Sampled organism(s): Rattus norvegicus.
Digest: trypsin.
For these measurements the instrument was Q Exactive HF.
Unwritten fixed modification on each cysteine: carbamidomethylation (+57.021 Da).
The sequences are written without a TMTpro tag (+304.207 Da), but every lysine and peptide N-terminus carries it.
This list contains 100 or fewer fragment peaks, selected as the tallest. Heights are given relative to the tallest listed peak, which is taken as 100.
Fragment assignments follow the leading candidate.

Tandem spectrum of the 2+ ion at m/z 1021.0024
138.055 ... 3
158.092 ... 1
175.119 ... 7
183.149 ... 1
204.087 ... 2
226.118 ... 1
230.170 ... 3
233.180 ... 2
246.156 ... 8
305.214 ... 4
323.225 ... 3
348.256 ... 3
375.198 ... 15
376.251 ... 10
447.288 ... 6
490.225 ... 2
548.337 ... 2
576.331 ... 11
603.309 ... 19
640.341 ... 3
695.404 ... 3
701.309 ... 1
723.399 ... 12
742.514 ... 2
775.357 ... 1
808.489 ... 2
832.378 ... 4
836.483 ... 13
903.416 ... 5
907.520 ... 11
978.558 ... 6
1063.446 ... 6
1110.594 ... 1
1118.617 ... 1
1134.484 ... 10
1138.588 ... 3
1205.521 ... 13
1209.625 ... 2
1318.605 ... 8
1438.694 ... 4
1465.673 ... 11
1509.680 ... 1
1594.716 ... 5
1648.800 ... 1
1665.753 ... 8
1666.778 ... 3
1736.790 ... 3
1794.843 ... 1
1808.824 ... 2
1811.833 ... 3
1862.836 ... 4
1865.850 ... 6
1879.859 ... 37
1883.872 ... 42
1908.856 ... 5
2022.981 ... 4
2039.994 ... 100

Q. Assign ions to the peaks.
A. 158.09 [y1-17], 175.12 [y1], 246.16 [y2], 305.21 [cleaved tag], 348.26 [a1], 375.20 [y3], 376.25 [b1], 447.29 [b2], 490.23 [y4], 548.34 [a3], 576.33 [b3], 603.31 [y5], 695.40 [a4], 701.31 [y6-17], 723.40 [b4], 775.36 [y7], 808.49 [a5], 832.38 [y8], 836.48 [b5], 903.42 [y9], 907.52 [b6], 978.56 [b7], 1063.45 [y10], 1110.59 [a8], 1134.48 [y11], 1138.59 [b8], 1205.52 [y12], 1209.63 [b9], 1318.61 [y13], 1438.69 [b12], 1465.67 [y14], 1594.72 [y15], 1648.80 [b14-18], 1665.75 [y16]

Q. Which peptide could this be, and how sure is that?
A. AAEFLAACAGGDLDEAR
Posterior probability: 99%